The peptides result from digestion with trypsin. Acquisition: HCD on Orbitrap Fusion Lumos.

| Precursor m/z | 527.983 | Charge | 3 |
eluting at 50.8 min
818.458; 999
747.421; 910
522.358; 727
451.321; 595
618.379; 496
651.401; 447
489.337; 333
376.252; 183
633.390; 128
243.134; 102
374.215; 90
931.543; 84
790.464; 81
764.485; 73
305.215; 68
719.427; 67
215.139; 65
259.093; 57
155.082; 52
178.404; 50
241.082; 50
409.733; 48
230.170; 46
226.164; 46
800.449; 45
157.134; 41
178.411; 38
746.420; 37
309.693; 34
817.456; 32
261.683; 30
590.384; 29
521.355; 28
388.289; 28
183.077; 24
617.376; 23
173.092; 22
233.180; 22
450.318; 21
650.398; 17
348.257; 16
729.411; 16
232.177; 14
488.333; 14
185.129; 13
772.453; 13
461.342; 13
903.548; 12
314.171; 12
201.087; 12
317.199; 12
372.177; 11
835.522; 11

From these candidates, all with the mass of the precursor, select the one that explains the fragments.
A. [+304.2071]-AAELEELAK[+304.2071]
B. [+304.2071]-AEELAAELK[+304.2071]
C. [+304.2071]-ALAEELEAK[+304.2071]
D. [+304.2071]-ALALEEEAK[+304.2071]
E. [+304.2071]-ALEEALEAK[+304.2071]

E, i.e. [+304.2071]-ALEEALEAK[+304.2071].

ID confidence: high
Fragment assignments: 451.321 -> y1, 226.164 -> y1²⁺, 522.358 -> y2, 261.683 -> y2²⁺, 651.401 -> y3, 764.485 -> y4, 835.522 -> y5, 376.252 -> b1, 489.337 -> b2, 618.379 -> b3, 747.421 -> b4, 818.458 -> b5, 931.543 -> b6, 633.390 -> y3-H2O, 317.199 -> y3-H2O²⁺, 729.411 -> b4-H2O, 800.449 -> b5-H2O, 348.257 -> a1, 461.342 -> a2, 590.384 -> a3, 719.427 -> a4, 790.464 -> a5, 903.548 -> a6, 157.134 -> int AL-CO, 173.092 -> int EA-CO, 183.077 -> int EA-H2O, 185.129 -> int AL, 201.087 -> int EA, 215.139 -> int LE-CO, 241.082 -> int EE-H2O, 243.134 -> int LE, 259.093 -> int EE, 314.171 -> int EAL, 372.177 -> int LEE, 305.215 -> intact tag